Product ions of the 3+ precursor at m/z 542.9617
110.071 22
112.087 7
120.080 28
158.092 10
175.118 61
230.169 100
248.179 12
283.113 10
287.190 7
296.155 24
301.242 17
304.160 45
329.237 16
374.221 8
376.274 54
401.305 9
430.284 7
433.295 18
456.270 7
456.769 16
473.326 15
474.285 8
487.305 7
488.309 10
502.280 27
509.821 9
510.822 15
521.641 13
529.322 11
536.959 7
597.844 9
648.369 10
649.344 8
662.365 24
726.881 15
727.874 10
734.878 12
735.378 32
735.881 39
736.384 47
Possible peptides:
- (tmt)-GSQFTSK(tmt)EER	99%
Modifications: a TMT 6/10/11-plex tag on the N-terminus and a TMT 6/10/11-plex tag on K7
Theoretical neutral mass: 1625.8779 Da
Mass error: -9.0 ppm
Intensity explained: 45%
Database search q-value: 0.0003
Organism: Mus musculus
Measured neutral mass: 1625.863 Da
Peaks accounted for:
230.169: cleaved tag
175.118: y1
304.160: y2
120.080: Imm-F
502.280: b3
662.365: b8^2+
726.881: b9^2+
158.092: y1-17
597.844: b7^2+
374.221: b2
649.344: b4
474.285: a3
536.959: precursor-18^3+
112.087: Imm-R-17
287.190: b1

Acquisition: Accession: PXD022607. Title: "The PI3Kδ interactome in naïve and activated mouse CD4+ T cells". Sample from Mus musculus. The proteins underwent trypsin digestion. Spectra were recorded on Q Exactive Plus using HCD fragmentation.